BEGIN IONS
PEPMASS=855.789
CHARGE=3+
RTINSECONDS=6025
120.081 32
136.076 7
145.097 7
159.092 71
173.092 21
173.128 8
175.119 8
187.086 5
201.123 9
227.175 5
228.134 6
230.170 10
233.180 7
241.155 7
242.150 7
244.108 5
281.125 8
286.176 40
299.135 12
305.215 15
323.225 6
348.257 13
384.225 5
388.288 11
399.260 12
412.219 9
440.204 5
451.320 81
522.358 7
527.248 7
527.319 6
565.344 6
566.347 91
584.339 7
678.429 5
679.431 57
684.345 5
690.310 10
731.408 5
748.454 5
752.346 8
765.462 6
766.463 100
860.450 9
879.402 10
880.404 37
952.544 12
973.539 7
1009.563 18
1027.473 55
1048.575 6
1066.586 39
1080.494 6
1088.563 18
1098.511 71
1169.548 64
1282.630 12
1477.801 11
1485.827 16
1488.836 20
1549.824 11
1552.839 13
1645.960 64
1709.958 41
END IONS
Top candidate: TALLQGFELDPSNLGGWSLDK(tmtpro) 99%
Molecular formula: C110[13C]7H182N26[15N]2O36 | Source protein: Teneurin-2 (Tenm2, Q9R1K2) | Position in protein: 1163-1183 | Species: Rattus norvegicus | Observed mass: 2564.345 Da
Identified fragments: imm F (120.081), a2 (145.097), imm W (159.092), b2 (173.092), SL-28 internal (173.128), SL internal (201.123), LL internal (227.175), NL internal (228.134), LQ internal (242.150), GW internal (244.108), PSN-18 internal (281.125), b3 (286.176), PSN internal (299.135), cleaved tag (305.215), b4 (399.260), PSNL internal (412.219), y1 (451.320), b5 (527.319), y2 (566.347), b6 (584.339), y3 (679.431), b7 (731.408), y4-18 (748.454), y4 (766.463), b8 (860.450), y5 (952.544), b9 (973.539), y6 (1009.563), y7-18 (1048.575), y7 (1066.586), b10 (1088.563), y11 (1477.801)

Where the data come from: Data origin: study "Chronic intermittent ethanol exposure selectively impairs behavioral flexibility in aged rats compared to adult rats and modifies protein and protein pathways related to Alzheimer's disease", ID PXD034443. The sample was prepared from Rattus norvegicus. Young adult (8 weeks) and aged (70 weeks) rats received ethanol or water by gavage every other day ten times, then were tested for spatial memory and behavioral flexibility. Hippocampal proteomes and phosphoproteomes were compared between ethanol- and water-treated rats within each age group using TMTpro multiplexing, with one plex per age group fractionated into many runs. Sample details: material: hippocampus; time: aged (70 weeks old at start); tmt mix: ethanol gavage and water gavage rats; fraction: 4. Protease used: trypsin. MS used: Q Exactive HF.